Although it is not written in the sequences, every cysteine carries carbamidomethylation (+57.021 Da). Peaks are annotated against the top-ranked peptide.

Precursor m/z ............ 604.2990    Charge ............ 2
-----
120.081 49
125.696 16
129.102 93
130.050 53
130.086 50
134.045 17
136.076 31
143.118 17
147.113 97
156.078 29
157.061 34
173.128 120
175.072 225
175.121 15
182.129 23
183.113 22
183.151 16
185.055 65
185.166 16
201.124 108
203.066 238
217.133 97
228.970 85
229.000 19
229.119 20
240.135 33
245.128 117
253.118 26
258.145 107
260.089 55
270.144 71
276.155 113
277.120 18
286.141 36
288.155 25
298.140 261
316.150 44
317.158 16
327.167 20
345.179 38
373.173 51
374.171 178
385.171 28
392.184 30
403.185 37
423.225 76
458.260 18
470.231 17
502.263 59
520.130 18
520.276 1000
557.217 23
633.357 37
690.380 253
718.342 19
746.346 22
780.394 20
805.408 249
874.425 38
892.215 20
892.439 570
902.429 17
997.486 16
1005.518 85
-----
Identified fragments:
* 147.113 = y1 +K
* 276.155 = y2 +E
* 423.225 = y3 +F
* 520.276 = y4 +P
* 633.357 = y5 +L
* 690.380 = y6 +G
* 805.408 = y7 +D
* 892.439 = y8 +S
* 1005.518 = y9 +L
* 203.066 = b2 +DS
* 316.150 = b3 +L
* 403.185 = b4 +S
* 129.102 = y1-H2O
* 130.086 = y1-NH3
* 258.145 = y2-H2O
* 502.263 = y4-H2O
* 874.425 = y8-H2O
* 185.055 = b2-H2O
* 298.140 = b3-H2O
* 385.171 = b4-H2O
* 557.217 = b6-H2O
* 175.072 = a2
* 288.155 = a3
* 173.128 = internal-SL-CO
* 183.113 = internal-SL-H2O
* 201.124 = internal-SL
* 217.133 = internal-PF-CO
* 245.128 = internal-PF
* 260.089 = internal-SDG
* 277.120 = internal-FE
* 286.141 = internal-DGL
* 373.173 = internal-LSDG
* 374.171 = internal-PFE
* 120.081 = imm. F
Candidate: DSLSDGLPFEK, probable, 90%
Calculated monoisotopic mass: 1206.5768 Da | Precursor mass error: +5.5 ppm | Bonds covered: 9 of 10 | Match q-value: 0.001 | Observed mass: 1206.583 Da

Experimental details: The sample: organism: Metallosphaera javensis; material: whole cells; treatment: none (host monoculture). Protease used: trypsin. MS2 spectra: HCD, acquired on Orbitrap Exploris 480.